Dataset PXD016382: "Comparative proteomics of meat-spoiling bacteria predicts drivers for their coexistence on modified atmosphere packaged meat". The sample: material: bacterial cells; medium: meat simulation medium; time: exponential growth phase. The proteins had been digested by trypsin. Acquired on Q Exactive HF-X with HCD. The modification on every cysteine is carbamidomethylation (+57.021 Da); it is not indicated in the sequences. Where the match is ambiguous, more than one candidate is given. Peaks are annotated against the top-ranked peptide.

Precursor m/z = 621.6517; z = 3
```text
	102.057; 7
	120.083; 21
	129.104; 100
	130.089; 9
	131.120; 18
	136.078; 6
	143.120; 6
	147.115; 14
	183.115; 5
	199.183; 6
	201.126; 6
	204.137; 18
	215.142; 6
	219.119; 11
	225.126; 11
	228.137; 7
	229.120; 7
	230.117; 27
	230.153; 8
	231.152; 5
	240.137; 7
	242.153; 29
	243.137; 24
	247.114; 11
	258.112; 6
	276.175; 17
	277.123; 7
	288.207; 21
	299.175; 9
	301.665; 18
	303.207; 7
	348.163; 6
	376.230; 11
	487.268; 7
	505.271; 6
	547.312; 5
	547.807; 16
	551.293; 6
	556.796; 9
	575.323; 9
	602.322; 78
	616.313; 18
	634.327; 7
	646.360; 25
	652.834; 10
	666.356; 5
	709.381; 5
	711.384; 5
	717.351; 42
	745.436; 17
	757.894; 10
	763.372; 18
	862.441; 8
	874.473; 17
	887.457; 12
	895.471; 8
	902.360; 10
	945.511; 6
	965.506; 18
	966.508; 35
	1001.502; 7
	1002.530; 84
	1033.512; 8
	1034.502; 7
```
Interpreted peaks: {"102.06": "immonium E", "120.08": "immonium F", "129.10": "y1-H2O", "130.09": "y1-NH3", "147.12": "y1", "230.15": "b2", "301.67": "y5^2", "505.27": "y4", "602.32": "y5", "616.31": "b5-H2O", "634.33": "b5", "717.35": "y6", "763.37": "b6", "862.44": "b7", "887.46": "y8", "1001.50": "y9", "1033.51": "b9"}
Hits:
#1 TKEQFEVNGIDPETQK, 99%
Modified residues: none
Monoisotopic mass: 1861.9058 Da
Precursor error: +14.7 ppm
Explained intensity: 38%
Taxon: Carnobacterium maltaromaticum
Order not shown by the fragments: T1-K2, E3-F5, E13-Q15
Probable second peptide in the scan: LQGAEVAATDLR (2+, m/z 622.35): b2 242.15, y2 288.21, b3 299.18, y5 575.32, y6 646.36, y8 874.47, y9 945.51, y10 1002.53